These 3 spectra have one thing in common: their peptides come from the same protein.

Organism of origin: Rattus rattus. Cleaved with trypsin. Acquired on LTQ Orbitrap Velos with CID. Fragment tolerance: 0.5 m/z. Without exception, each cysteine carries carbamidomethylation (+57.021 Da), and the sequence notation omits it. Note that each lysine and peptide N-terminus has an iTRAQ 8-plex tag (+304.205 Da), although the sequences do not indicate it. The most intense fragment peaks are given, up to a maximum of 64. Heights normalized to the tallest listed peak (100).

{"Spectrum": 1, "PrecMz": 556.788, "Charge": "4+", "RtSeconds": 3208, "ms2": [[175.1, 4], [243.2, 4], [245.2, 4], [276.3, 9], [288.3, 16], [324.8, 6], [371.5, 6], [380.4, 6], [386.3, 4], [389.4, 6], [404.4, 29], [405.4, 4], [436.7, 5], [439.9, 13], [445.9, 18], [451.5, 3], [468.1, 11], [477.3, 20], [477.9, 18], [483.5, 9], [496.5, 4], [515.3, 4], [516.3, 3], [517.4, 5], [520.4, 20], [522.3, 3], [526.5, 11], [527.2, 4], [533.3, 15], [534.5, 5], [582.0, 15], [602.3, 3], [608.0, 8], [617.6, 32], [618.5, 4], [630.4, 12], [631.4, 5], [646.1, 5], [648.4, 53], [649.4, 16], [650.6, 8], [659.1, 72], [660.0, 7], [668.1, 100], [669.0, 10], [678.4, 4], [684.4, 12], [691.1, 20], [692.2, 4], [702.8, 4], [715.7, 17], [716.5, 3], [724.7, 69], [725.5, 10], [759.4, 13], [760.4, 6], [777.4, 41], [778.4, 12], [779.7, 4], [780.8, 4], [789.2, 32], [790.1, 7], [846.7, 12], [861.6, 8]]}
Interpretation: TQLERTEATLEDEQTR
Chance of being right: 99%
Peak identities:
m/z 175.1: y1
m/z 276.3: y2
m/z 404.4: y3
m/z 533.3: y4
m/z 648.4: y5
m/z 777.4: y6
m/z 445.9: y7^2
m/z 496.5: y8^2
m/z 582.0: b7^2
m/z 617.6: b8^2
m/z 668.1: b9^2
m/z 724.7: b10^2
m/z 789.2: b11^2
m/z 846.7: b12^2
m/z 386.3: y3-H2O
m/z 515.3: y4-H2O
m/z 659.1: b9-H2O^2
m/z 630.4: b3-NH3 or y5-H2O
m/z 759.4: b4-NH3 or y6-H2O
m/z 405.4: y3 iso1
m/z 649.4: y5 iso1
m/z 778.4: y6 iso1

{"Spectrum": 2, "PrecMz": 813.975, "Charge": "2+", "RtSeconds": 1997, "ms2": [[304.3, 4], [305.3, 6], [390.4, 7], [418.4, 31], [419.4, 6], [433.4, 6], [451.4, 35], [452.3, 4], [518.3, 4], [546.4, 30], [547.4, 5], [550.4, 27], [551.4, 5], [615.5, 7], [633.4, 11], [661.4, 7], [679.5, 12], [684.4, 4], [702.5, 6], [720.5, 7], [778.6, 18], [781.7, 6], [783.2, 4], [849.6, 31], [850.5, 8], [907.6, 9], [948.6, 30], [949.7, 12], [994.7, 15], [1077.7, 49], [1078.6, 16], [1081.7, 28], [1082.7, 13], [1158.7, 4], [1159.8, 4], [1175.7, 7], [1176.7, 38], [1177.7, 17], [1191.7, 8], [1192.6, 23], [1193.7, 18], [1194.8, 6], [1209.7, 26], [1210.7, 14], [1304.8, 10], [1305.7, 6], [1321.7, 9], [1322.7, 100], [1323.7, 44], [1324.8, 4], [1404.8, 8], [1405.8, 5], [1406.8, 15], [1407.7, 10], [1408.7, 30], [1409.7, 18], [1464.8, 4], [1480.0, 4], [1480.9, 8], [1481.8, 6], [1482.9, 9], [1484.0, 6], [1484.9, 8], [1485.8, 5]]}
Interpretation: LQSSEVEVK
Chance of being right: 99%
Peak identities:
m/z 451.4: y1
m/z 550.4: y2
m/z 679.5: y3
m/z 778.6: y4
m/z 907.6: y5
m/z 994.7: y6
m/z 1081.7: y7
m/z 1209.7: y8
m/z 418.4: b1
m/z 546.4: b2
m/z 633.4: b3
m/z 720.5: b4
m/z 849.6: b5
m/z 948.6: b6
m/z 1077.7: b7
m/z 1176.7: b8
m/z 433.4: y1-H2O
m/z 661.4: y3-H2O
m/z 1191.7: y8-H2O
m/z 1192.6: y8-NH3
m/z 615.5: b3-H2O
m/z 702.5: b4-H2O
m/z 1158.7: b8-H2O
m/z 390.4: a1
m/z 518.3: a2
m/z 419.4: b1 iso1
m/z 452.3: y1 iso1
m/z 547.4: b2 iso1
m/z 551.4: y2 iso1
m/z 850.5: b5 iso1
m/z 949.7: b6 iso1
m/z 1078.6: b7 iso1
m/z 1082.7: y7 iso1
m/z 1177.7: b8 iso1
m/z 1193.7: y8-NH3 iso1
m/z 1210.7: y8 iso1

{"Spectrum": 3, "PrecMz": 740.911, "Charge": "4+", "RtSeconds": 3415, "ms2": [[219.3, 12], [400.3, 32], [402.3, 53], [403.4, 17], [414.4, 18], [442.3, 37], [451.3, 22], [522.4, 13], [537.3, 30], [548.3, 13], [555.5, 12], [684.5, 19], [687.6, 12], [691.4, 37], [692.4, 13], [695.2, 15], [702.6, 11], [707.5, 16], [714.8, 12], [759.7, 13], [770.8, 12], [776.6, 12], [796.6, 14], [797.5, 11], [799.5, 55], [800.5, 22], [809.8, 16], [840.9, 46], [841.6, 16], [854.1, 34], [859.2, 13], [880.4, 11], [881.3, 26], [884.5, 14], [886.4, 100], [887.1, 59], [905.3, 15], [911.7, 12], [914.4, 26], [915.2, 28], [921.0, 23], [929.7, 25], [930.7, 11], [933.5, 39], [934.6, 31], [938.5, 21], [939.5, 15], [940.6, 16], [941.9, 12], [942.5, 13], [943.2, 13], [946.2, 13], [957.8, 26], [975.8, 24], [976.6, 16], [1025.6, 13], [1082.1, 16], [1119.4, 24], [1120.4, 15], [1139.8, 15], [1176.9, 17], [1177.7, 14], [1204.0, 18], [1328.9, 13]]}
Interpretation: HLEDLVEKLRGELESSDQVR
Chance of being right: 99%
Peak identities:
m/z 402.3: y3
m/z 691.4: y6
m/z 933.5: y8
m/z 695.2: y12^2
m/z 975.8: y14^2
m/z 1204.0: y18^2
m/z 840.9: y19^3
m/z 442.3: b1
m/z 555.5: b2
m/z 684.5: b3
m/z 799.5: b4
m/z 400.3: b4^2
m/z 854.1: b17^3
m/z 414.4: a1
m/z 403.4: y3 iso1
m/z 692.4: y6 iso1
m/z 800.5: b4 iso1

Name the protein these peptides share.
Ribosome-binding protein 1 (Rrbp1, F1M853, Rattus norvegicus).

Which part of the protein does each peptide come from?
LQSSEVEVK (972-980), HLEDLVEKLRGELESSDQVR (1223-1242), TQLERTEATLEDEQTR (1335-1350).

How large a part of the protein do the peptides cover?
3% (45 of 1453 residues).